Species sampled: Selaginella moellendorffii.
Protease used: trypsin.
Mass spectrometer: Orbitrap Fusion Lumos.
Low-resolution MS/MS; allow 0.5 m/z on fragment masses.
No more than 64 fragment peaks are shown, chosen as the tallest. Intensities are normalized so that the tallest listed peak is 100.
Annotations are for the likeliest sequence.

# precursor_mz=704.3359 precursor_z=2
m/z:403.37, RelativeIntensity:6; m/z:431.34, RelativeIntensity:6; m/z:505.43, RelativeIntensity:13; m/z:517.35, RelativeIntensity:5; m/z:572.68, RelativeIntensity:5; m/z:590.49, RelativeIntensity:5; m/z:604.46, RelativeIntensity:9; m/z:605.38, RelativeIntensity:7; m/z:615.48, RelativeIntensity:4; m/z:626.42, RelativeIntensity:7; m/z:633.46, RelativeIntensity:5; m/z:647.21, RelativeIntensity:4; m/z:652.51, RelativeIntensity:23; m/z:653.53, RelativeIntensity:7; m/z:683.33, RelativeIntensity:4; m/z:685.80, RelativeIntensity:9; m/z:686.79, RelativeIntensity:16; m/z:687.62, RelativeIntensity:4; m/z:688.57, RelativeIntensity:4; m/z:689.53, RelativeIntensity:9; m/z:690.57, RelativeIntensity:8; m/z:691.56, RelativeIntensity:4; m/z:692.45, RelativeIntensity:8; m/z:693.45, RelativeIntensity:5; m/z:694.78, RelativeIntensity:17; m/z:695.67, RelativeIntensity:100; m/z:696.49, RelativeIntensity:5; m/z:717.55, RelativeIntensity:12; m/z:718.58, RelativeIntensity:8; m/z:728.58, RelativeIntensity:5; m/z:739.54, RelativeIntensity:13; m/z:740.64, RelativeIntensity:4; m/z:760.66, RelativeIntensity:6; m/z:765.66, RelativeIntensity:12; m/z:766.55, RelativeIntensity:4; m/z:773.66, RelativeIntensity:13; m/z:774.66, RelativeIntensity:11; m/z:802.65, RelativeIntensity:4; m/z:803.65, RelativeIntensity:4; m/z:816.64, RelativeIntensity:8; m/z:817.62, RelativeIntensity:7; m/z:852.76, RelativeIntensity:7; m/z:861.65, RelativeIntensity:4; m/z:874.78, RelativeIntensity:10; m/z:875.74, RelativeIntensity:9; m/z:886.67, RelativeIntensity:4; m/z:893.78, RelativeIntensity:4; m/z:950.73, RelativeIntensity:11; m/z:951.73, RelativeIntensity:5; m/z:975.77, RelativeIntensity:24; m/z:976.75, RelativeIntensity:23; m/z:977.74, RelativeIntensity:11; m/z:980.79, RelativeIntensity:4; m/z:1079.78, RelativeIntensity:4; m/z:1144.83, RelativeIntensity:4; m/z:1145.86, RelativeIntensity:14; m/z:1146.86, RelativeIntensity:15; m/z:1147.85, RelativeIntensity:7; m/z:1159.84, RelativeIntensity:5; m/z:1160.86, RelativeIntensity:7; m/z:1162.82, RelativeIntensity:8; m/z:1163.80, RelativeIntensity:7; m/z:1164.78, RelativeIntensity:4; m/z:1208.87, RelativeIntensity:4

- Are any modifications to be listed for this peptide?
  None.

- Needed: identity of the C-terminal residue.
  R, arginine.

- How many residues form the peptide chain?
  Peptide length = 12 residues.

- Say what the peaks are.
  y3-NH3 (431.34), y4 (505.43), a6 (615.48), b6-NH3 (626.42), y5 (652.51), y5 isotope (653.53), p-H2O++ (695.67), a7 (728.58), b7-NH3 (739.54), b7-NH3 isotope (740.64), y6 (765.66), y6 isotope (766.55), b8-NH3 (886.67), y7 (893.78), y8 (950.73), y8 isotope (951.73), y9 (1079.78), b10 (1146.86), b10 isotope (1147.85), y10 (1208.87)

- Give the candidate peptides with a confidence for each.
  QAEEGQIFGWSR (high)